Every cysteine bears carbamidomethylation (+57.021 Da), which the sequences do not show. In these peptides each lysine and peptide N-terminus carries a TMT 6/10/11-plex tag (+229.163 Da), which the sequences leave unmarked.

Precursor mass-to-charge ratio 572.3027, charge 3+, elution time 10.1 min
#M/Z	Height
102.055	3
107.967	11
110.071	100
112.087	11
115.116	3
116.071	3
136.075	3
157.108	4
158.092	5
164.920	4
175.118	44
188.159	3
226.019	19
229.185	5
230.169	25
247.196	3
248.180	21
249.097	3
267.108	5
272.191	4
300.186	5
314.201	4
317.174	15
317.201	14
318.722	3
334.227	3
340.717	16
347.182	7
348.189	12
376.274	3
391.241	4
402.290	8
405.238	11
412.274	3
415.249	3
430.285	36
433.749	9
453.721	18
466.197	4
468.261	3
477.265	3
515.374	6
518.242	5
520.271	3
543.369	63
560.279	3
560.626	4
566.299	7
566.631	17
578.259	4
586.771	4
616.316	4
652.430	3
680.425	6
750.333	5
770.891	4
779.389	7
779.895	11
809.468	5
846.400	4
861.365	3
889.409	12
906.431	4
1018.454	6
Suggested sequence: SLLHEGSESTNRR
Estimated confidence: 99%
PTMs: only the fixed ones | Mass error: -5.7 ppm | Intensity explained: 74% | Bonds covered: 9 of 12 | Organism: Mus musculus
Interpreted peaks: 102.055 is immonium E; 110.071 is immonium H; 112.087 is immonium R-NH3; 157.108 is y1-H2O; 158.092 is y1-NH3; 175.118 is y1; 230.169 is tag ion; 249.097 is internal-HE-H2O; 267.108 is internal-HE; 317.174 is y5 2+; 317.201 is b1; 340.717 is b4 2+; 402.290 is a2; 405.238 is b5 2+; 412.274 is b2-H2O; 430.285 is b2; 433.749 is b6 2+; 453.721 is y8 2+; 468.261 is b7-H2O 2+; 477.265 is b7 2+; 515.374 is a3; 518.242 is y9 2+; 543.369 is b3; 566.299 is parent-H2O 3+; 566.631 is parent-NH3 3+; 578.259 is y10-NH3 2+; 586.771 is y10 2+; 616.316 is y5-NH3; 652.430 is a4; 680.425 is b4; 770.891 is b12 2+; 809.468 is b5; 889.409 is y8-NH3; 906.431 is y8; 1018.454 is y9-NH3

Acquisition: Species sampled: Mus musculus. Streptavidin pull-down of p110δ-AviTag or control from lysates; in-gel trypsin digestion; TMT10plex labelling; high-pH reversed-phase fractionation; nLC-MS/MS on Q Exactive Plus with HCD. Recorded for this sample: material: CD4+ T cell blasts; extract: streptavidin affinity purification; mixed: p110δ-AviTag vs control pull-down, unstimulated vs TCR-stimulated. The sample was digested using trypsin. Acquisition: HCD on Q Exactive Plus.